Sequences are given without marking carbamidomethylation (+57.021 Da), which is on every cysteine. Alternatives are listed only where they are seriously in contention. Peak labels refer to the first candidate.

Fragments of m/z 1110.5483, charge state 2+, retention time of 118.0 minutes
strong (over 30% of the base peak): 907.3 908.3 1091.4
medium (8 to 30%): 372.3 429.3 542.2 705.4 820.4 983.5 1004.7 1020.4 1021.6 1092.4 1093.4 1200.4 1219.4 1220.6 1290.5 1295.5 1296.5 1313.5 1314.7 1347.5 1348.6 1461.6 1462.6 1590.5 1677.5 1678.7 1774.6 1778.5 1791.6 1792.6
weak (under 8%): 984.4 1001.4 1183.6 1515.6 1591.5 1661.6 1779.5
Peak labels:
372.3  y4
429.3  y5
542.2  y6
705.4  y7
820.4  y8
907.3  y9
1020.4  y10
1091.4  y11
1219.4  y12
1290.5  y13
1347.5  y14
1461.6  y15
1590.5  y16
1677.5  y17
1778.5  y18
1004.7  y21^2
1001.4  b11
1200.4  b13
1313.5  b14
1515.6  b16
1678.7  b17
1791.6  b18
983.5  b11-H2O
1183.6  b13-NH3
1295.5  b14-H2O
1661.6  b17-NH3
1774.6  b18-NH3
908.3  y9 13C
1092.4  y11 13C
1220.6  y12 13C
1314.7  b14 13C
1348.6  y14 13C
1462.6  y15 13C
1591.5  y16 13C
1779.5  y18 13C
1792.6  b18 13C
Sequence: VIGTATSENGAQAISDYLGAN[Ammonia-loss]GK (0.70)
Measured neutral mass: 2219.082 Da

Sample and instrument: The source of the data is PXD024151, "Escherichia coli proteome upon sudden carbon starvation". The sample analysed here came from Escherichia coli. The sample: material: cells. Enzyme: trypsin. Mass spectrometer: LTQ Orbitrap Elite. Fragmentation method: CID. MS2 resolution: low (0.5 m/z tolerance).